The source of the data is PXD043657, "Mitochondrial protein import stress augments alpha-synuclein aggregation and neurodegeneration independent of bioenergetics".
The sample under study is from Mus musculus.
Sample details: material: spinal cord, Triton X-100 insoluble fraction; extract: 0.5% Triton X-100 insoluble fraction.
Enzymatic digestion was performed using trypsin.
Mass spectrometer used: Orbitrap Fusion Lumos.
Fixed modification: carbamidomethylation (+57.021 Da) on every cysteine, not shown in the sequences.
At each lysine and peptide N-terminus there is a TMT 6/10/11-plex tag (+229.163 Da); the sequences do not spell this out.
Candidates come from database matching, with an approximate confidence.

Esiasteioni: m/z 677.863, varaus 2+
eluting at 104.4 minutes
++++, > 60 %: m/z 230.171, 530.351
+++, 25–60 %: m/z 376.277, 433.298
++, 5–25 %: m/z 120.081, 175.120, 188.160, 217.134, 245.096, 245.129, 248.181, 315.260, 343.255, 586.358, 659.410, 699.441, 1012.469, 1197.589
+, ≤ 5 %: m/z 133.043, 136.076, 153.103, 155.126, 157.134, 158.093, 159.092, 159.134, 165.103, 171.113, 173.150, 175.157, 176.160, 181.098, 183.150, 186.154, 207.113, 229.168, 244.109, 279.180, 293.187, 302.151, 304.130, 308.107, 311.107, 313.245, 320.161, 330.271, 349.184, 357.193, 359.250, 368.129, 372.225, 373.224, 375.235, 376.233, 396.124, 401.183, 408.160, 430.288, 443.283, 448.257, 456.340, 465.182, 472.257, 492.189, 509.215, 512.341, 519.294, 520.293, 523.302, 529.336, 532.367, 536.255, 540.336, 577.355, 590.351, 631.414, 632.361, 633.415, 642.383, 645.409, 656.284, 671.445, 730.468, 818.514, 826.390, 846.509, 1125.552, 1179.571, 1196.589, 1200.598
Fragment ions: 230.17 (tag ion) | 120.08 (immonium F) | 343.26 (b1) | 586.36 (b3) | 699.44 (b4) | 315.26 (a1) | 175.12 (y1) | 1012.47 (y8) | 158.09 (y1-NH3) | 826.39 (y7) | 159.09 (immonium W) | 846.51 (b5) | 133.04 (immonium C(cam)) | 671.45 (a4) | 349.18 (y3) | 656.28 (y5) | 492.19 (y4-NH3) | 529.34 (b2) | 818.51 (a5) | 509.22 (y4)
Proposed peptide: LWGLFCSSR [near certain]
Chemical formula: C59[13C]4H96N15[15N]O15S
Bonds covered: 7 of 8
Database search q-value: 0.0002
Protein: Solute carrier family 12 member 5 (Slc12a5, Q91V14)
Taxon: Mus musculus